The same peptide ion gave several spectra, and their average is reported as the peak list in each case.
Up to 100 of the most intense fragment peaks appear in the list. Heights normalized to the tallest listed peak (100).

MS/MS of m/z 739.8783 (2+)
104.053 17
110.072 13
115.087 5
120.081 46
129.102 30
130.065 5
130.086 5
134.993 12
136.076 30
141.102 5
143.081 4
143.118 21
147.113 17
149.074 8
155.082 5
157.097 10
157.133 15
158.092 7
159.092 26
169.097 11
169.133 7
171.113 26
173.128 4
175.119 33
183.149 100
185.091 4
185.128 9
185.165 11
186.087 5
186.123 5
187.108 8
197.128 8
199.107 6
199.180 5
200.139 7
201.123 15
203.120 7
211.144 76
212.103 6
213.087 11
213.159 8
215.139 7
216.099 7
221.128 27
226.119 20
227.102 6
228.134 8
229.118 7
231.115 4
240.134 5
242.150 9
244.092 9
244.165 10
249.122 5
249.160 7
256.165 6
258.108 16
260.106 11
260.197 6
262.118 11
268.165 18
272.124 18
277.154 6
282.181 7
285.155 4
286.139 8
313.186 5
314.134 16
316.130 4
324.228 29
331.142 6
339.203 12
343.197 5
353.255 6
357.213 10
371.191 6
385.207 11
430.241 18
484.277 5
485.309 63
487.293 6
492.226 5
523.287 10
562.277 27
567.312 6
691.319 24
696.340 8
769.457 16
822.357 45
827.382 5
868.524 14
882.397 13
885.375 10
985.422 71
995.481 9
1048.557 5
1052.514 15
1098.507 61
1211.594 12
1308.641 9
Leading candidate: VAPILYMEGACGVR
Est. probability: 0.99
Modifications: none | Formula: C65H107N17O18S2 | Calculated monoisotopic mass: 1477.7421 Da | Cleavages seen: 8 of 13 | From protein: Anaerobic ribonucleoside-triphosphate reductase (nrdD, P28903) | Residues: 456-469 | Protein's organism: Escherichia coli | Order not shown by the fragments: V1-A2, G9-V13
Peak labels: 985.422 y9; 1098.507 y10; 822.357 y8; 175.119 y1; 136.076 imm. Y; 324.228 int. PIL; 562.277 y6; 171.113 b2; 691.319 y7; 143.118 a2; 268.165 b3; 104.053 imm. M; 258.108 int. EGA; 1211.594 y11; 260.106 int. CGV; 1308.641 y12; 282.181 int. API; 158.092 y1-NH3; 331.142 int. ACGV; 487.293 int. PILY

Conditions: The analysed material came from Escherichia coli. Fragmentation mode: HCD.